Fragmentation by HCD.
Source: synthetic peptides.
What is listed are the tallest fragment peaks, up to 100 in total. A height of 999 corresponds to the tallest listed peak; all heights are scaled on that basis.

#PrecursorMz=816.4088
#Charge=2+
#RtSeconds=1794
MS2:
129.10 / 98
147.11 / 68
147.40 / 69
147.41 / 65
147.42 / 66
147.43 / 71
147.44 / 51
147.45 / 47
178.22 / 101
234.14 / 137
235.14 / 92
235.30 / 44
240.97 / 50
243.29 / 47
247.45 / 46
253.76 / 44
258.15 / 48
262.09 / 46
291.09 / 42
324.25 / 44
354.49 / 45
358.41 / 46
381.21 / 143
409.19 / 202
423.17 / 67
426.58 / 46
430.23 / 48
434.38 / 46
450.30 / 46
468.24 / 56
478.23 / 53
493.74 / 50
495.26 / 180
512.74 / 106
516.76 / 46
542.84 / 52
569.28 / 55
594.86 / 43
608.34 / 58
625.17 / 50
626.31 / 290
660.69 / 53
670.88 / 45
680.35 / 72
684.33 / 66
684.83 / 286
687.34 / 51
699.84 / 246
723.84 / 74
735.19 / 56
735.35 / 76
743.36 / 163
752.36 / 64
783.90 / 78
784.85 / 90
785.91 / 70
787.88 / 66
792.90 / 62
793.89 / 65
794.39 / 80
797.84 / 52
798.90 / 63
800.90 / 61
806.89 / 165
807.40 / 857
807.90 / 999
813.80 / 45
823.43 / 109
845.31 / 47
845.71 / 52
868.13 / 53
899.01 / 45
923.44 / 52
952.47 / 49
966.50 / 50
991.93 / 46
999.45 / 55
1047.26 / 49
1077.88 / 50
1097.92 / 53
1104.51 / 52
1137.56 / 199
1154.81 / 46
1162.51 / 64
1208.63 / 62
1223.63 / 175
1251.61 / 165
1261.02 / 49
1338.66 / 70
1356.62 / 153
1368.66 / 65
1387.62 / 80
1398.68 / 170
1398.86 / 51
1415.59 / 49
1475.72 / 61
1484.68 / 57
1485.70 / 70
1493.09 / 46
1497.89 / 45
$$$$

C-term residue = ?
K, lysine.

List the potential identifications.
RHDSALENTLNFSK (0.99)

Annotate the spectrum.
{"129.10": "y1-H2O+", "147.11": "y1+", "234.14": "y2+", "381.21": "y3+", "409.19": "b3+", "478.23": "y4-NH3+", "495.26": "y4+", "512.74": "b9++", "569.28": "b10++", "608.34": "y5+", "626.31": "b11++", "680.35": "b6+", "699.84": "b12++", "743.36": "b13++", "807.40": "prec-H2O++", "807.90": "prec-NH3++", "823.43": "y7+", "923.44": "b8+", "952.47": "y8+", "1137.56": "b10+", "1223.63": "y11+", "1251.61": "b11+", "1338.66": "y12+", "1398.68": "b12+", "1475.72": "y13+", "1485.70": "b13+"}

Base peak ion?
The ion prec-NH3++ accounts for m/z 807.90: the whole peptide after loss of ammonia.

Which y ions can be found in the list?
y1, y2, y3, y4, y5, y7, y8, y11, y12 and y13.

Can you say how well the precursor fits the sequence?
The calculated m/z is 816.4104, so the error is -2.0 ppm.